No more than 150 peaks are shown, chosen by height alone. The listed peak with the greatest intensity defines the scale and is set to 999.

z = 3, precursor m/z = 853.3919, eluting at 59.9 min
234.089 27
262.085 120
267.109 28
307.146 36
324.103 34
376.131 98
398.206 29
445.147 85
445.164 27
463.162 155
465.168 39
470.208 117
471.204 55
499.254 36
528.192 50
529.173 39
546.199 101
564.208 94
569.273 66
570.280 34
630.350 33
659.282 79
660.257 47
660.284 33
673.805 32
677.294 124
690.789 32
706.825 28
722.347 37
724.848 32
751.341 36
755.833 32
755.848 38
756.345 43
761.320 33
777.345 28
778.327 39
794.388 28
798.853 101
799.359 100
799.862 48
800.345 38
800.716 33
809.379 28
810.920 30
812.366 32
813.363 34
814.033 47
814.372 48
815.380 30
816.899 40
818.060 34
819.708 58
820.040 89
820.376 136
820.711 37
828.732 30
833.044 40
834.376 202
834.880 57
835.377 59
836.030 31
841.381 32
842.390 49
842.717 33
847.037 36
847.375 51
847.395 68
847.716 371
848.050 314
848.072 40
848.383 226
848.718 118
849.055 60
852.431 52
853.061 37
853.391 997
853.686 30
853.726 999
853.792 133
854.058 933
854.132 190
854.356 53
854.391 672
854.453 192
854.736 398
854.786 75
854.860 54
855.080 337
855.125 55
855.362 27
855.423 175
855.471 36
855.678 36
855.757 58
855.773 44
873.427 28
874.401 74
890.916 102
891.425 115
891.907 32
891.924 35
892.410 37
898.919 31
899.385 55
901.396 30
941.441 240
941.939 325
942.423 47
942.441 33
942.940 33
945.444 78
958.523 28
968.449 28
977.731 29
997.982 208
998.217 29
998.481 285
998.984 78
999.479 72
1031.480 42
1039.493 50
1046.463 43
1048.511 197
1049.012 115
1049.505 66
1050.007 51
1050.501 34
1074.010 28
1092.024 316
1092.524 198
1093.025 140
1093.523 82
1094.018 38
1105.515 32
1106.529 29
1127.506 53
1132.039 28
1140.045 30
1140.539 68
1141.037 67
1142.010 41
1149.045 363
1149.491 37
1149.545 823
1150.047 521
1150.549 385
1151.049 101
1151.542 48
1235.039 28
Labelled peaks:
parent^3+ iso1: 853.726
parent^3+: 853.391
parent^3+ iso2: 854.058
y(19)^2+ iso1: 1149.545
parent^3+ iso3: 854.391
y(19)^2+ iso2: 1150.047
y(19)^2+ iso3: 1150.549
parent-17^3+: 847.716
y(19)^2+: 1149.045
y(15)^2+ iso1: 941.939
y(18)^2+: 1092.024
parent-17^3+ iso1: 848.050
y(16)^2+ iso1: 998.481
y(15)^2+: 941.441
parent-17^3+ iso2: 848.383
y(16)^2+: 997.982
y(13)^2+: 834.376
y(18)^2+ iso1: 1092.524
y(17)^2+: 1048.511
b(4): 463.162
y(18)^2+ iso2: 1093.025
y(20)^3+ iso2: 820.376
b(6): 677.294
b(2): 262.085
parent-17^3+ iso3: 848.718
y(3): 470.208
y(14)^2+ iso1: 891.425
y(17)^2+ iso1: 1049.012
y(14)^2+: 890.916
y(12)^2+: 798.853
b(5)-18: 546.199
y(12)^2+ iso1: 799.359
b(3): 376.131
b(5): 564.208
y(20)^3+ iso1: 820.040
b(4)-18: 445.147
y(18)^2+ iso3: 1093.523
b(6)-18: 659.282
b(9)-17: 945.444
y(16)^2+ iso2: 998.984
b(8)-17: 874.401
y(16)^2+ iso3: 999.479
parent-18^3+: 847.395
y(19)-17^2+: 1140.539
y(19)-17^2+ iso1: 1141.037
y(17)^2+ iso2: 1049.505
y(4): 569.273
y(13)^2+ iso2: 835.377
y(20)^3+: 819.708
y(13)^2+ iso1: 834.880
y(7): 899.385
y(17)^2+ iso3: 1050.007
y(17)-18^2+: 1039.493
y(12)^2+ iso2: 799.862
b(6)-17: 660.257
y(8): 1046.463
b(10)-18: 1031.480
y(20)^3+ iso3: 820.711
y(2): 307.146
y(14)^2+ iso2: 891.924
internal YC(cam): 324.103
y(6) iso1: 813.363
y(4) iso1: 570.280
y(15)^2+ iso2: 942.441
b(6)-18 iso1: 660.284
y(15)^2+ iso3: 942.940
b(7)-17: 761.320
y(6): 812.366
y(10)^2+: 673.805
y(19)-18^2+: 1140.045
b(8)-18: 873.427
a(2): 234.089
Putative IDs:
* TC(cam)NSTLTLASYK(cam)DFSQDVYC(cam)K | 0.70
* TC(cam)NSTLTLASYKD(cam)FSQDVYC(cam)K | 0.05
These differ only in where the modification sits.

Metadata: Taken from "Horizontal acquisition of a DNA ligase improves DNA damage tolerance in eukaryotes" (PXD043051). Sample source (organism): Adineta vaga. Conditions of this sample: material: whole animal soluble protein extract. Proteins were proteolysed with trypsin. Instrument: timsTOF Pro.